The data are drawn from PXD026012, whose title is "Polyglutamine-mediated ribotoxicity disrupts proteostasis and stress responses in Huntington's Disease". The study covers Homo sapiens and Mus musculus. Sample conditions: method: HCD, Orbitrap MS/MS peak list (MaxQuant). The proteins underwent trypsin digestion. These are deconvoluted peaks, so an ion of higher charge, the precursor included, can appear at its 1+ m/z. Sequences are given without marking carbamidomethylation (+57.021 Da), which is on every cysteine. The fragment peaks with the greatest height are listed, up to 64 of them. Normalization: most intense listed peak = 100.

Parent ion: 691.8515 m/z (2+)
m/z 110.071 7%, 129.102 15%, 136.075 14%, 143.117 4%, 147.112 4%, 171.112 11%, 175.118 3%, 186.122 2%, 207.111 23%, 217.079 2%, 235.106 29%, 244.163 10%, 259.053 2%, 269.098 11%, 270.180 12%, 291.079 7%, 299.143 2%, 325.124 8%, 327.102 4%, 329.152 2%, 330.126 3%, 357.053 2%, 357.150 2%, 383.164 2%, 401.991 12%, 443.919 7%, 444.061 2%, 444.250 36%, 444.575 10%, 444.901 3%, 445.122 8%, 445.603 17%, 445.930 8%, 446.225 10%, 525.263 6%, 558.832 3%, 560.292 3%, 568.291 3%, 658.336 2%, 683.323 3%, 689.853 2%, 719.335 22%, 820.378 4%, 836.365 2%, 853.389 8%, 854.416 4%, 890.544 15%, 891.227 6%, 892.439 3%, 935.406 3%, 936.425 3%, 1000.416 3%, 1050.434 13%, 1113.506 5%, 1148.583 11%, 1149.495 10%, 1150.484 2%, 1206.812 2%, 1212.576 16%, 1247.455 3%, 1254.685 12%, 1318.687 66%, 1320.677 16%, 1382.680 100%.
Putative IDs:
* AVVLM(ox)GKNTM(ox)MR 45%
* AVVLM(ox)GKNTMM(ox)R 40%
The doubt is over which residue is modified.
Observed mass: 1381.688 Da
Annotated peaks for the leading candidate: [(143.117, "a(2)"), (171.112, "b(2)"), (175.118, "y(1)"), (270.180, "b(3)"), (683.323, "precursor-NH3^2"), (836.365, "y(7)-NH3"), (853.389, "y(7)"), (936.425, "y(8)-CH4SO"), (1000.416, "y(8)"), (1113.506, "y(9)"), (1148.583, "y(10)-CH4SO"), (1212.576, "y(10)"), (1382.680, "precursor")]